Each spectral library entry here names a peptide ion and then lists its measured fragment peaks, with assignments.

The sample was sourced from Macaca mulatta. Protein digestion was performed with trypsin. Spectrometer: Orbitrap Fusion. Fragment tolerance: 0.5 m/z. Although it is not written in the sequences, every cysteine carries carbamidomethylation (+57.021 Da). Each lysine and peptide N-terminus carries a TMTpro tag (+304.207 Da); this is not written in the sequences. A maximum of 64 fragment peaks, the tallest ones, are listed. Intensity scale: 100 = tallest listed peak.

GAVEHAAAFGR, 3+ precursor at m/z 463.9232
[
288.64(2),
365.21(27) = y7++,
365.71(12),
379.25(9) = y3+,
385.69(5),
386.16(3),
390.74(3),
399.27(5),
399.75(100) = b5++,
400.30(42),
420.73(4),
421.22(8),
421.73(3),
426.13(2),
429.73(3) = y8++,
433.29(11) = b2+,
434.20(3) = b2+ isotope,
434.72(6),
435.23(72) = b6++,
435.73(28),
436.29(5),
450.22(29) = y4+,
451.20(8) = y4+ isotope,
452.34(3),
457.86(10),
458.24(9) = precursor-H2O+++,
470.78(15),
471.34(7),
506.24(12),
506.73(9) = b8++,
521.26(98) = y5+,
521.74(3),
522.24(31),
523.25(3),
532.31(22) = b3+,
533.26(5) = b3+ isotope,
541.23(2),
579.80(3) = b9++,
592.01(6),
592.33(86) = y6+,
593.31(34) = y6+ isotope,
594.26(4),
608.21(4),
608.70(2),
614.82(6),
615.26(11),
615.76(7),
616.31(5),
616.80(6),
617.28(7),
617.79(9),
618.29(9),
618.81(6),
633.36(4),
637.83(3),
638.33(6),
638.81(2),
660.39(6),
661.34(87) = b4+,
661.76(6),
662.35(27),
729.38(12) = y7+,
730.44(5) = y7+ isotope,
858.37(3) = y8+
]
Confidence: high

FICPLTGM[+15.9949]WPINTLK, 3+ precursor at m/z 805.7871
[
451.33(41) = y1+,
495.33(20) = y6++,
564.45(35) = y2+,
665.41(22) = y3+,
667.39(19),
713.88(31) = b9++,
724.06(20),
725.39(24) = b3+,
728.26(24),
728.74(30),
730.40(36),
731.36(21),
732.91(31),
744.84(23),
753.38(41) = b10-H2O++,
753.85(27),
755.08(31),
757.96(85),
758.47(44),
758.85(24),
760.52(34),
761.07(100),
761.52(37),
764.39(20),
768.31(29),
772.80(36),
778.54(36),
779.35(20),
783.97(25),
784.79(19),
785.30(30),
787.10(35),
788.50(28) = y11-H2O++,
788.88(28),
789.39(40),
794.30(22),
820.64(20),
829.89(66),
833.23(25),
834.15(83),
834.58(74),
835.12(34),
847.75(34),
848.20(30),
852.36(27),
854.49(21),
855.13(21),
866.78(28),
868.56(32),
874.54(28) = y5-H2O+,
876.27(37) = b12++,
878.05(28),
882.90(29),
897.33(24),
910.34(27),
917.62(35),
926.48(39),
926.93(27) = b13++,
935.57(20) = b5+,
974.05(23),
974.56(34),
989.66(45) = y6+,
990.47(23) = y6+ isotope,
1426.71(34) = b9+
]
Confidence: high

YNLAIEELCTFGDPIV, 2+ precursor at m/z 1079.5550
[
500.28(17) = y5+,
747.26(11),
748.43(19) = y7+ or b4-H2O+,
756.18(10),
820.92(24),
829.82(15),
836.43(10),
879.47(37) = b5+,
880.35(14) = b5+ isotope,
884.16(13),
902.89(21),
908.33(18) = y8+,
909.36(11) = y8+ isotope,
912.39(10),
916.43(14),
920.26(12),
938.43(11),
966.34(11),
988.52(11),
1008.56(20) = b6+,
1010.90(9),
1012.58(10),
1020.99(70),
1021.56(30) = y9+,
1025.56(15),
1040.37(11),
1043.48(13),
1044.78(13),
1047.33(10),
1047.81(22),
1052.41(10),
1053.13(36),
1057.12(15),
1057.60(20),
1060.74(18),
1061.11(14),
1061.48(18),
1062.78(9),
1063.85(16),
1136.15(9),
1150.57(11) = y10+,
1160.56(19),
1200.67(21),
1201.05(14),
1205.09(39),
1249.51(14),
1250.62(31) = b8+,
1250.99(14),
1251.65(11),
1252.54(13),
1261.06(15),
1309.55(9),
1390.21(25),
1410.69(21) = b9+,
1511.66(11) = b10+,
1640.73(14) = b11-H2O+,
1641.70(11) = b11-H2O+ isotope,
1658.84(65) = b11+,
1659.54(13),
1659.85(15),
1715.89(14) = b12+,
1721.75(11),
1830.93(100) = b13+,
1831.83(43) = b13+ isotope
]
Confidence: high

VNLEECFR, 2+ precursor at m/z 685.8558
[
404.19(20) = b1+,
451.34(42),
482.20(33) = y3+,
518.26(19) = b2+,
560.16(28),
566.30(75),
585.70(15),
601.71(56),
602.18(20),
605.69(19),
611.20(46) = y4+,
612.21(14) = y4+ isotope,
631.38(17) = b3+,
638.93(21),
640.24(26),
657.18(25),
661.01(15),
663.32(21),
664.44(20),
664.80(14),
666.29(23),
667.41(19),
668.30(53),
668.80(20),
669.32(16),
670.19(17),
672.92(13),
673.46(17),
674.32(27),
675.12(21),
675.56(24),
676.31(19),
676.81(99) = precursor-H2O++,
677.28(79),
677.84(13),
679.34(32),
715.61(13),
722.45(17),
726.69(13),
740.25(16) = y5+,
746.99(14),
747.53(20),
760.43(77) = b4+,
788.41(24),
794.35(17),
810.44(28),
826.46(15),
889.48(51) = b5+,
950.46(15),
967.36(44) = y7+,
968.39(18) = y7+ isotope,
1000.44(13),
1049.47(16) = b6+,
1195.55(24),
1208.38(26),
1208.69(14),
1209.49(71),
1210.52(100),
1211.48(38),
1212.56(30),
1213.48(44),
1214.54(58),
1215.55(73),
1216.55(51)
]
Confidence: high